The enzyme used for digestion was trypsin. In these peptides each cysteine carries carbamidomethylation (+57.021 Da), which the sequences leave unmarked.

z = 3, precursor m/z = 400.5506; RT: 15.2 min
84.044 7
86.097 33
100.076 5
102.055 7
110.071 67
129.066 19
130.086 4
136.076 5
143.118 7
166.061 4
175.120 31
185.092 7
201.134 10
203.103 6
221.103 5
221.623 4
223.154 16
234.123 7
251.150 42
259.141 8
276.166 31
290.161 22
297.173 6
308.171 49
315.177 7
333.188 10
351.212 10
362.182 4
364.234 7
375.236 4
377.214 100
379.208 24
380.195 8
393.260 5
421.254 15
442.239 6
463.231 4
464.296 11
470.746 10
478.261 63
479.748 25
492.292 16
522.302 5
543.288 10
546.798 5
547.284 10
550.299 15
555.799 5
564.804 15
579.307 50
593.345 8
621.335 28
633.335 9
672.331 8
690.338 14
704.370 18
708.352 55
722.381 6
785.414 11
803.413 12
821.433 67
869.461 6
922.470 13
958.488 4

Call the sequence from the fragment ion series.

Since the precursor at m/z 400.5506 has charge 3+, its neutral mass is 1198.630 Da.

The y series is read from the C-terminus and starts from water plus a proton (19.018):
y1 175.120: +156.102 = R
y2 276.166: +101.046 = T
y3 377.214: +101.048 = T
y4 478.261: +101.047 = T
y5 579.307: +101.046 = T
y6 708.352: +129.045 = E
y7 821.433: +113.081 = L/I
y8 958.488: +137.055 = H
Intact peptide (MH+) less the final y ion: 241.15 = a gap consistent with L/I + Q

b ladder as read from the N-terminus, with a proton (1.007) as the base:
b? 129.066: +128.059 = a gap consistent with Q, or A + G
b? 379.208: +250.142 = a gap consistent with H + L/I
b? 492.292: +113.084 = L/I
b? 621.335: +129.043 = E
b? 722.381: +101.046 = T

The complement of y 958.488 lies 113.09 from b 129.066: L/I

That gives [128.059]LHLETTTTR; these steps do not settle the rest. L is written for L/I.

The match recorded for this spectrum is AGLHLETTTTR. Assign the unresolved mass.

The gap of 128.059 is AG, calculated 128.059.
The whole peptide comes to 1198.631 Da, against 1198.630 measured.

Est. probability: 99%
Explained peaks: 84.044 is Imm-E-18 | 86.097 is Imm-L/I | 102.055 is Imm-E | 110.071 is Imm-H | 129.066 is b2 | 175.120 is y1 | 185.092 is TT-18 internal | 203.103 is TT internal | 223.154 is LH-28 internal | 251.150 is LH internal | 259.141 is y2-17 | 276.166 is y2 | 290.161 is y5^2 | 308.171 is GLH internal | 351.212 is a4 | 362.182 is HLE-18 internal | 364.234 is LHL internal | 377.214 is y3 | 379.208 is b4 | 380.195 is HLE internal | 421.254 is GLHL internal | 464.296 is a5 | 470.746 is y8-18^2 | 478.261 is y4 | 479.748 is y8^2 | 492.292 is b5 | 555.799 is y10-18^2 | 564.804 is y10^2 | 579.307 is y5 | 621.335 is b6 | 690.338 is y6-18 | 704.370 is b7-18 | 708.352 is y6 | 722.381 is b7 | 821.433 is y7 | 958.488 is y8